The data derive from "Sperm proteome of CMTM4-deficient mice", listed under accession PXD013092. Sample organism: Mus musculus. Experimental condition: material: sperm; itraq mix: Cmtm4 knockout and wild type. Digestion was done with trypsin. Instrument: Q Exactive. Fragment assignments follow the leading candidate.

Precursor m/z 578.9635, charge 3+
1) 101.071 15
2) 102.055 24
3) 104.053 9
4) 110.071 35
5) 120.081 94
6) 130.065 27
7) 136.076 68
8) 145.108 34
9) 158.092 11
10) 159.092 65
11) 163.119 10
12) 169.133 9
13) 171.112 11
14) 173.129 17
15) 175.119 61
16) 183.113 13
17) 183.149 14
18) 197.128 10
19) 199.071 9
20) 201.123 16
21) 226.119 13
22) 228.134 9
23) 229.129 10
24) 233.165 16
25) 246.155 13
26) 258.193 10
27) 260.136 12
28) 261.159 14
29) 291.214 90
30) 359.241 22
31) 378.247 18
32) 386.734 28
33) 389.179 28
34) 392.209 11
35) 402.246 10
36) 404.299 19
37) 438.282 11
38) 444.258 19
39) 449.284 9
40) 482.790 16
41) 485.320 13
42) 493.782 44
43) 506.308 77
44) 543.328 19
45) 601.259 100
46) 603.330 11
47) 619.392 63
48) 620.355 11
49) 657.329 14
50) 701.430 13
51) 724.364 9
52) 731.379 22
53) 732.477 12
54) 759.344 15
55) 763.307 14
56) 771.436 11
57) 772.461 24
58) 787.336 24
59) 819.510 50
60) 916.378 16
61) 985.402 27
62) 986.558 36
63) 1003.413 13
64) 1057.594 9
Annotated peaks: {"y1": 175.119, "y2": 246.155, "y3": 359.241, "y4": 506.308, "y5": 619.392, "y6": 732.477, "y7": 819.510, "b1": 260.136, "b2": 389.179, "b4": 601.259, "b5": 787.336, "b6": 916.378, "b7": 1003.413, "y1-17": 158.092, "y2-17": 229.129, "b7-18": 985.402, "a5": 759.344, "internal SL-28": 173.129, "internal SL-18": 183.113, "internal SL": 201.123, "internal IF-28": 233.165, "internal IF": 261.159, "E immonium": 102.055, "F immonium": 120.081, "W immonium": 159.092, "intact tag": 145.108}
Putative peptide: (itraq4)-DEPDWESLIFLAR, secure, 99%
Precursor error: -3.4 ppm | Share of listed intensity explained: 54% | Cleavages seen: 11 of 12 | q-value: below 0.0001 | Measured neutral mass: 1733.869 Da | Order taken from the database: P3-D4